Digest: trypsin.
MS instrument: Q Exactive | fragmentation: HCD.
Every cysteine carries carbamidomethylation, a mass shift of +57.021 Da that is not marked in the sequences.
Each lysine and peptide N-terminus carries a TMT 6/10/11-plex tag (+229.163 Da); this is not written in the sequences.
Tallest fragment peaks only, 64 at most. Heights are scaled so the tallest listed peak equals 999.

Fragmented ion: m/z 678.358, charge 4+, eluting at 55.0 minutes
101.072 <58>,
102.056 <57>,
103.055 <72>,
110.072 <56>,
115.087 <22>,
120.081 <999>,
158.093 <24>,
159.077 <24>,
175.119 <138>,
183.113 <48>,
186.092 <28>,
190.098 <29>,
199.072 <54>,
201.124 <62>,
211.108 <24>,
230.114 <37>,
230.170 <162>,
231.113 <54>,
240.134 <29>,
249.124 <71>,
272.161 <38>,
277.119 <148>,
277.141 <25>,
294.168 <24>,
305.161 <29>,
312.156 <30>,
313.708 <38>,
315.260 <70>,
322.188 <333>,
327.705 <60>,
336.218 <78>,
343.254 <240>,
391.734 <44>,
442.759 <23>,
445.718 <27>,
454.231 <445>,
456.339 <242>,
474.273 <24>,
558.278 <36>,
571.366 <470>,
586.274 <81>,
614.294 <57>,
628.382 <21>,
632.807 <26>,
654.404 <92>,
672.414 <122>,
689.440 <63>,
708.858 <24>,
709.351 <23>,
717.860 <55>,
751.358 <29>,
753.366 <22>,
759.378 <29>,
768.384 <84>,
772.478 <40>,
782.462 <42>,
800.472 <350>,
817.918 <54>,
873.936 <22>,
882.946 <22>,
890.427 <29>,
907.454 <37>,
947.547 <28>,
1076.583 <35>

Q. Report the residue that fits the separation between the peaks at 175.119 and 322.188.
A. Difference 147.069, in line with phenylalanine (F) (residue mass 147.068).

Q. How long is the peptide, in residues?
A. 20 residues.

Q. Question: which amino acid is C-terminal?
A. Residue: arginine (R).

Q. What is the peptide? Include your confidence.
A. IIDTQFEVTGLLEDHRYEFR [0.99]

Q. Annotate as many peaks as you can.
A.
* 175.119 = y1
* 322.188 = y2
* 614.294 = y4
* 907.454 = y6
* 454.231 = y6++
* 632.807 = y9++
* 717.860 = y11++
* 768.384 = y12++
* 817.918 = y13++
* 343.254 = b1
* 456.339 = b2
* 571.366 = b3
* 672.414 = b4
* 800.472 = b5
* 947.547 = b6
* 1076.583 = b7
* 158.093 = y1-NH3
* 305.161 = y2-NH3
* 753.366 = y5-NH3
* 890.427 = y6-NH3
* 445.718 = y6-NH3++
* 708.858 = y11-H2O++
* 709.351 = y11-NH3++
* 759.378 = y12-H2O++
* 654.404 = b4-H2O
* 782.462 = b5-H2O
* 315.260 = a1
* 772.478 = a5
* 159.077 = int. TG
* 183.113 = int. VT-H2O
* 201.124 = int. VT
* 230.114 = int. TQ
* 249.124 = int. FE-CO
* 272.161 = int. TGL
* 277.119 = int. FE
* 294.168 = int. HR
* 586.274 = int. HRYE
* 101.072 = immonium Q
* 102.056 = immonium E
* 110.072 = immonium H
* 120.081 = immonium F
* 230.170 = tag ion